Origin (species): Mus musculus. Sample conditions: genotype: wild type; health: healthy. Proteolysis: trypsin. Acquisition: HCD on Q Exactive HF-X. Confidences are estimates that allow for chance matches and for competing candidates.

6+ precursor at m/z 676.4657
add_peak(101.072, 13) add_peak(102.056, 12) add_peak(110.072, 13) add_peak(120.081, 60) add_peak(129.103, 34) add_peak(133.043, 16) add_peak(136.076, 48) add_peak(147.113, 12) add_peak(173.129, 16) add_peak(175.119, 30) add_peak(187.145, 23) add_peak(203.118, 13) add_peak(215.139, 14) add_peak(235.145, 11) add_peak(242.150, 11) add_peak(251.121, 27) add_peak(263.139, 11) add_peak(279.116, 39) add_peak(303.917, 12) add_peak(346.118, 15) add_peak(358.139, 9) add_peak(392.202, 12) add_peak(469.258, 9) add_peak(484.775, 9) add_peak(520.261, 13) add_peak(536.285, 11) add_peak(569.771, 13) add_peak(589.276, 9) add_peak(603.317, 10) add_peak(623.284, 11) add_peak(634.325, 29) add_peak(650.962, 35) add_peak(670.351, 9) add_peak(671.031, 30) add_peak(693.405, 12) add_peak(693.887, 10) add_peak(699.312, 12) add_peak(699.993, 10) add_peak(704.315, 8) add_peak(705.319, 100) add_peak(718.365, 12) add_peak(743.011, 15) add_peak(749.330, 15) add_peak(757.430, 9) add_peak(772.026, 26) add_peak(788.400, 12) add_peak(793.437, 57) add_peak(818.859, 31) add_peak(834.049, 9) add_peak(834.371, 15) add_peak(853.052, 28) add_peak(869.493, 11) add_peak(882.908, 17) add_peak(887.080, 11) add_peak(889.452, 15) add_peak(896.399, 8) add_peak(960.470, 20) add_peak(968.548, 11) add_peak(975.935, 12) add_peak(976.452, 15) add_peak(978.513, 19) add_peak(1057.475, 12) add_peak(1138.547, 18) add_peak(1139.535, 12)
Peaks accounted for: 101.072 (imm(Q)) | 102.056 (imm(E)) | 110.072 (imm(H)) | 120.081 (imm(F)) | 136.076 (imm(Y)) | 175.119 (y1) | 242.150 (int(IQ)) | 251.121 (a2) | 279.116 (b2) | 358.139 (int(QGGD)) | 392.202 (b3) | 520.261 (b4) | 650.962 (y15^3) | 705.319 (y16^3) | 718.365 (y5) | 743.011 (y17^3) | 749.330 (b7) | 772.026 (y18^3) | 818.859 (y12^2) | 834.049 (y20^3) | 853.052 (y21^3) | 882.908 (y13^2) | 896.399 (b8) | 975.935 (y15^2) | 1057.475 (y16^2)
Putative peptide: FMIQGGDFSNQNGTGGESIYGEKFEDENFHYKHDR, 90%
Elemental formula: C177H249N49O60S
Monoisotopic mass: 4052.7660 Da
Explained intensity: 51%
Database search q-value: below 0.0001
Organism: Mus musculus
Observed mass: 4052.751 Da
Order not shown by the fragments: F1-M2, G5-D7, S9-T14, G16-E17, G21-E22, F24-H30, Y31-D34